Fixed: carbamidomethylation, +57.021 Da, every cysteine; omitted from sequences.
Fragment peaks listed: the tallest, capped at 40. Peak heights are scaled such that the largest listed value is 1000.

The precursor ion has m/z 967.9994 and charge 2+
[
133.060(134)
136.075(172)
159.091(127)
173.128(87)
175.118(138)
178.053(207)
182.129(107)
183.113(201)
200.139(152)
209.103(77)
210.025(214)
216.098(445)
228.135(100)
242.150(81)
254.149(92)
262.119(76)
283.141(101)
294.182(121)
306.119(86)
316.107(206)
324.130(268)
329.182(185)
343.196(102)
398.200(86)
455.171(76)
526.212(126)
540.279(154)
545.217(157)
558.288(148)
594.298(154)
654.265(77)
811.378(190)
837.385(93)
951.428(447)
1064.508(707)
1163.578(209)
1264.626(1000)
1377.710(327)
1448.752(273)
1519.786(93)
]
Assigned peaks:
y11: 1264.626
y9: 1064.508
y8: 951.428
b2: 216.098
y12: 1377.710
y13: 1448.752
y10: 1163.578
b3: 329.182
y5: 594.298
b6-H2O: 540.279
LN-CO internal: 200.139
b6: 558.288
y1: 175.118
LSAA internal: 343.196
LN internal: 228.135
y7: 837.385
y14: 1519.786
b4-H2O: 398.200
QL internal: 242.150
NF internal: 262.119
Best match: SQLSAAITVLNNESNFAR 99%
Precursor mass error: -0.8 ppm
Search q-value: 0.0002
From protein: Citrate synthase (Csl, Q80X68)
Protein positions: 166-183
Taxon: Mus musculus
Termini: one end was not made by the enzyme
Residues the ladder does not order: S1-Q2, N12-E13, S14-A17

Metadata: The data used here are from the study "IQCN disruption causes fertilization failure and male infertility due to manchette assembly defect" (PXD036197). The sample was sourced from Mus musculus. Proteins were cut into peptides with trypsin. Which instrument? Q Exactive HF. Note that fragments of known charge are reported as if singly charged.